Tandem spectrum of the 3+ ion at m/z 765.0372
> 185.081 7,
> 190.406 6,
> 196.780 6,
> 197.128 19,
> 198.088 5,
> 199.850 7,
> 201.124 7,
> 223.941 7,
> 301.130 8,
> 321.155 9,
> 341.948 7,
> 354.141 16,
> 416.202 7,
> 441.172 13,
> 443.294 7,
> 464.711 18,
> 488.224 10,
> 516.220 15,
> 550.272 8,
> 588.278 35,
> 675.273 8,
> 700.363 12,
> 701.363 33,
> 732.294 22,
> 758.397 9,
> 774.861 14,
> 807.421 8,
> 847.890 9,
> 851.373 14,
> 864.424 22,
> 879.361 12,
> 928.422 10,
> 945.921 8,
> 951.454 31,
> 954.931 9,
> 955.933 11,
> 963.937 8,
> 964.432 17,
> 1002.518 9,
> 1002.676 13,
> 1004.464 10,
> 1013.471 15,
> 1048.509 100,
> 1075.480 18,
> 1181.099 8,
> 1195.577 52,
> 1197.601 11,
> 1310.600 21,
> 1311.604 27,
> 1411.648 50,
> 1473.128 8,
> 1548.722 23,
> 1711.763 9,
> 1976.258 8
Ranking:
  GLPVGSAYHTDFPSYLSYYR: confident
Calculated mass: 2292.0851 Da
Explained intensity: 63%
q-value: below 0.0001
Protein: Glycosyl transferase (CT1882, Q8KBA7)
Neutral mass: 2292.090 Da
Labelled peaks:
197.128  int. PV
201.124  int. LS
301.130  int. YH
321.155  y2-NH3
354.141  int. HTD
588.278  y4
701.363  y5
774.861  y12^2
864.424  y6
951.454  y7
954.931  y16-H2O^2
963.937  y16^2
964.432  y16^2+i
1004.464  y17-H2O^2
1013.471  y17^2
1048.509  y8
1195.577  y9
1310.600  y10
1311.604  y10+i
1411.648  y11
1548.722  y12
1711.763  y13

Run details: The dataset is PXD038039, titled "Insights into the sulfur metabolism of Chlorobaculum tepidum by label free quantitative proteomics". The sample under study is from Chlorobaculum tepidum TLS. Sample conditions: material: whole cell lysate; time: 40 hours post incubation. The sample was digested using trypsin. The data were collected using HCD fragmentation.